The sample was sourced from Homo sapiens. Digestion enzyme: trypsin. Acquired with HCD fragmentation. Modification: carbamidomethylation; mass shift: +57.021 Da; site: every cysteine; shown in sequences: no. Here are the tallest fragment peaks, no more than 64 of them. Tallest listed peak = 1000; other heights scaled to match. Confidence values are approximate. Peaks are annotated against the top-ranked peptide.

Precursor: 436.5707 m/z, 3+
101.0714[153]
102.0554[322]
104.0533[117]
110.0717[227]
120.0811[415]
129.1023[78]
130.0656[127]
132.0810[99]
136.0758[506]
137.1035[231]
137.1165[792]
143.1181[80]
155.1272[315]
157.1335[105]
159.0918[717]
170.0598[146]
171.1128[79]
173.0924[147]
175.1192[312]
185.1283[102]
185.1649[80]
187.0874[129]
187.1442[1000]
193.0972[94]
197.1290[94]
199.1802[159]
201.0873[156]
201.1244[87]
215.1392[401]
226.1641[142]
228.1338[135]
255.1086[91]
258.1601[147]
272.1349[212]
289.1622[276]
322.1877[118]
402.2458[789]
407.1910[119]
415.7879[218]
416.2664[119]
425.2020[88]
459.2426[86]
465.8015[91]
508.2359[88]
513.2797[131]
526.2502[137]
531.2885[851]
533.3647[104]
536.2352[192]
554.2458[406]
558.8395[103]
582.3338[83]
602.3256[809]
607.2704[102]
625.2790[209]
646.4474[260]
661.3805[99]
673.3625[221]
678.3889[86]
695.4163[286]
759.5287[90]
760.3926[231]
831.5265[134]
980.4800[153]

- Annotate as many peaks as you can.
  175.1192 is y1+ +R; 289.1622 is y2+ +N; 402.2458 is y3+ +L; 531.2885 is y4+ +E; 602.3256 is y5+ +A; 673.3625 is y6+ +A; 760.3926 is y7+ +S; 980.4800 is y9+ +GY; 215.1392 is b2+ +TL; 272.1349 is y2-NH3+; 513.2797 is y4-H2O+; 197.1290 is b2-H2O+; 187.1442 is a2+; 143.1181 is int(IG-CO); 171.1128 is int(IG); 173.0924 is int(AE-CO); 201.0873 is int(AE); 228.1338 is int(LN); 102.0554 is E immonium; 136.0758 is Y immonium

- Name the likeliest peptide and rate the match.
    TLIGYSAAELNR | 99%